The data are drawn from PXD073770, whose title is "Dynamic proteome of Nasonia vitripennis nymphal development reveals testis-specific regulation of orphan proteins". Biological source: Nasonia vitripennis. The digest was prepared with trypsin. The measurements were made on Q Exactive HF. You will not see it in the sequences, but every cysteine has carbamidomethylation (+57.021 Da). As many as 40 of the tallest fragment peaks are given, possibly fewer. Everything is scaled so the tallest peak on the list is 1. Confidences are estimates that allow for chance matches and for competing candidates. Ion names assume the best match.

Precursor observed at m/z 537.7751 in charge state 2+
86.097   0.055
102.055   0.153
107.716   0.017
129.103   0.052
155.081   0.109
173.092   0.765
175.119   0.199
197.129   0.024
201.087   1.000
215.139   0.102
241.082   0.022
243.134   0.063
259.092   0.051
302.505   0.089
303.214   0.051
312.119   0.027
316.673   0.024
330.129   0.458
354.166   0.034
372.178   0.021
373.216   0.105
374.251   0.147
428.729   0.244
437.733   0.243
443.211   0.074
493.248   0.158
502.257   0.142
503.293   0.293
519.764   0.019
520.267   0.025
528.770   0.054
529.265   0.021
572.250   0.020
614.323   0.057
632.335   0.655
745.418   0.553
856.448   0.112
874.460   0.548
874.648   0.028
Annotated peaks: y1 (175.119), y2 (303.214), y3 (374.251), y4 (503.293), y5 (632.335), y5++ (316.673), y6 (745.418), y6++ (373.216), y7 (874.460), y7++ (437.733), y8++ (502.257), b2 (201.087), b3 (330.129), b4 (443.211), b5 (572.250), y5-H2O (614.323), y7-H2O (856.448), y7-H2O++ (428.729), y8-H2O++ (493.248), b3-H2O (312.119), a2 (173.092), precursor-H2O++ (528.770), precursor-NH3++ (529.265), EL-CO internal (215.139), EE-H2O internal (241.082), EL internal (243.134), EE internal (259.092), EEL-H2O internal (354.166), EEL internal (372.178), immonium L/I (86.097), immonium E (102.055)
Top candidate: AEELEEAKR
Certainty: firm, 99%
Precursor mass error: +0.3 ppm
Bond coverage: 8 of 8
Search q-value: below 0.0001
Stretches of unproven order: none